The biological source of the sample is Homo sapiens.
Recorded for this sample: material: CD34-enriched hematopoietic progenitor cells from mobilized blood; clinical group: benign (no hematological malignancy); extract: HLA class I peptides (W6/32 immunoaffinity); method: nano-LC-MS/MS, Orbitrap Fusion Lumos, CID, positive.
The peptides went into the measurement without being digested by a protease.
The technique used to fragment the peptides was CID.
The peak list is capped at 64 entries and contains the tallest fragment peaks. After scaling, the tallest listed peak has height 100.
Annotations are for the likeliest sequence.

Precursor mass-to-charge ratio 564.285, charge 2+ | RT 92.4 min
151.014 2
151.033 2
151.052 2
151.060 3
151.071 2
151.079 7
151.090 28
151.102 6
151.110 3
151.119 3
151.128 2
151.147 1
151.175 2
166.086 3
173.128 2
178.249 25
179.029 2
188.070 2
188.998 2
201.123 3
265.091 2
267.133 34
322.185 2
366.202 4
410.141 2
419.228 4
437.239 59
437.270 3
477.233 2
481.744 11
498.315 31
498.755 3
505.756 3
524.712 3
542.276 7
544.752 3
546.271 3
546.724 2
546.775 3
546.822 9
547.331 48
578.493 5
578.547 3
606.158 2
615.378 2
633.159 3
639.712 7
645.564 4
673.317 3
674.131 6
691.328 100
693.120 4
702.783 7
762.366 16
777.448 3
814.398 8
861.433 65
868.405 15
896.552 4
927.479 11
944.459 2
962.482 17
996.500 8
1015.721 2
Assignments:
166.086	y(1)
173.128	a(2)
201.123	b(2)
267.133	y(2)
366.202	y(3)
419.228	y(4)-H2O
437.239	y(4)
477.233	b(4)
673.317	b(6)-H2O
691.328	b(6)
762.366	b(7)
861.433	b(8)
962.482	b(9)
Call: VTFEDVAVTF - 99%
Mods: none
Matched intensity: 49%
Cleavages seen: 6 of 9
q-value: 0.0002
Neutral mass: 1126.555 Da
Order taken from the database: V1-T2, F3-E4, D5-V6